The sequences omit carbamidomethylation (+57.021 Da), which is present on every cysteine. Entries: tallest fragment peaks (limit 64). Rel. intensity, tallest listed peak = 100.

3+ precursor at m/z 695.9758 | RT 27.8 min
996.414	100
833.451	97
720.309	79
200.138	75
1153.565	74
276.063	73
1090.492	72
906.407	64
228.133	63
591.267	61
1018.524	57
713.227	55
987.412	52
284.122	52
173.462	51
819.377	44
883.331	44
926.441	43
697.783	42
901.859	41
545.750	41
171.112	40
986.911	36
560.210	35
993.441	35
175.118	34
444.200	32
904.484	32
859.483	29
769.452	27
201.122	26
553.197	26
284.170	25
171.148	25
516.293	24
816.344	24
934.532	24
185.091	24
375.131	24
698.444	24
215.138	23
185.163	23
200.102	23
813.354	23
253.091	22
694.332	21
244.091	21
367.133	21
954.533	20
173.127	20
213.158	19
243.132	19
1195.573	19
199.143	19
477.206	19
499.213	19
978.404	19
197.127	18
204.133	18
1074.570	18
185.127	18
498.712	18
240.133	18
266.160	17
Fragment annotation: 284.170: y2 | 444.200: y3 | 591.267: y4 | 720.309: y5 | 819.377: y6 | 906.407: y7 | 993.441: y8 | 1090.492: y9 | 545.750: y9²⁺ | 901.859: y16²⁺ | 986.911: y18²⁺ | 171.112: b2 | 996.414: b10 | 498.712: b10²⁺ | 266.160: y2-H2O | 978.404: b10-H2O | 367.133: internal HGGD | 499.213: b10²⁺ 13C | 987.412: y18²⁺ 13C
Best hit: LGICGEHGGDPSSVEFCHK
Estimated confidence: 99%
Mods: only the fixed ones | Molecular formula: C87H132N26O30S2 | Precursor error: +0.6 ppm | Share of listed intensity explained: 35% | Residues whose order the peaks leave open: C4-D10, H18-K19

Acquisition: Conditions of this sample: organism: mouse gut microbiome with Escherichia coli spike-in; material: feces peptides spiked with E. coli peptides; treatment: 13C-labeled E. coli peptide spike-in; dose: 50 atom% 13C. Proteolysis was carried out with trypsin. The spectra come from Orbitrap Fusion, and fragmentation was by HCD.